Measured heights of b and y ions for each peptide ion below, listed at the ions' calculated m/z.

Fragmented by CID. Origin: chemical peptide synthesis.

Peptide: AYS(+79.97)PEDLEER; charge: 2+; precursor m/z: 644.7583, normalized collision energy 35
235.108	18	b2
304.162	28	y2
331.161	2	y5²⁺
402.106	45	b3
433.204	20	y3
444.209	18	y7²⁺
499.159	3	b4
527.708	14	y8²⁺
546.288	25	y4
609.240	28	y9²⁺
628.201	17	b5
661.315	24	y5
743.228	9	b6
790.358	5	y6
856.312	4	b7
887.411	100	y7
985.355	3	b8
1054.409	34	y8
1114.398	1	b9

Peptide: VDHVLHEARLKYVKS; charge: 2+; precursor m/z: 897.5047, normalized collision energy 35
352.162	6	b3
451.230	4	b4
496.277	6	y4
564.314	7	b5
585.823	1	b10²⁺
615.851	5	y10²⁺
624.372	4	y5
649.870	11	b11²⁺
672.393	1	y11²⁺
701.373	4	b6
721.928	2	y12²⁺
731.402	10	b12²⁺
780.936	72	b13²⁺
790.457	73	y13²⁺
830.416	10	b7
844.983	100	b14²⁺
847.970	3	y14²⁺

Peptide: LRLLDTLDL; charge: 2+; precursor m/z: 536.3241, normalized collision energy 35
247.129	24	y2
270.192	4	b2
360.213	3	y3
383.277	1	b3
413.263	6	b7²⁺
461.261	12	y4
470.777	100	b8²⁺
479.782	2	y8²⁺
496.361	17	b4
576.288	6	y5
611.388	13	b5
689.372	1	y6
712.435	12	b6
802.456	4	y7
825.519	64	b7
940.546	38	b8

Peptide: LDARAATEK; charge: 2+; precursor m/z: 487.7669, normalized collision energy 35
147.113	1	y1
373.711	100	y7²⁺
431.225	1	y8²⁺
448.240	3	y4
456.257	1	b4
598.331	1	b6
699.378	2	b7
828.421	5	b8

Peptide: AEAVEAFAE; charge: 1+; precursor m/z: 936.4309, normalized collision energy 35
272.124	2	b3
371.193	3	b4
437.203	3	y4
500.235	9	b5
566.246	8	y5
571.272	27	b6
665.314	5	y6
718.341	87	b7
736.351	3	y7
789.378	100	b8
865.394	2	y8

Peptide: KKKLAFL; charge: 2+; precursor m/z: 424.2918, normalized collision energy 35
132.102	6	y1
257.197	7	b2
279.170	30	y2
350.207	86	y3
358.745	100	b6²⁺
360.244	9	y6²⁺
385.292	7	b3
463.292	3	y4
498.376	7	b4
569.413	27	b5
591.386	29	y5
716.482	16	b6
719.481	74	y6

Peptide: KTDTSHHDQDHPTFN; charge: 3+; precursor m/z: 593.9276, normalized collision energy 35
280.129	9	y2
345.177	3	b3
381.177	2	y3
404.191	4	b7²⁺
461.704	16	b8²⁺
478.230	27	y4
525.734	3	b9²⁺
533.257	3	b5
555.734	12	y9²⁺
615.289	3	y5
624.263	3	y10²⁺
651.777	45	b11²⁺
667.779	1	y11²⁺
670.315	9	b6
700.303	2	b12²⁺
718.303	10	y12²⁺
730.315	3	y6
750.827	18	b13²⁺
775.816	18	y13²⁺
807.374	4	b7
824.361	25	b14²⁺
826.340	100	y14²⁺
858.374	3	y7
973.401	5	y8
1165.487	1	b10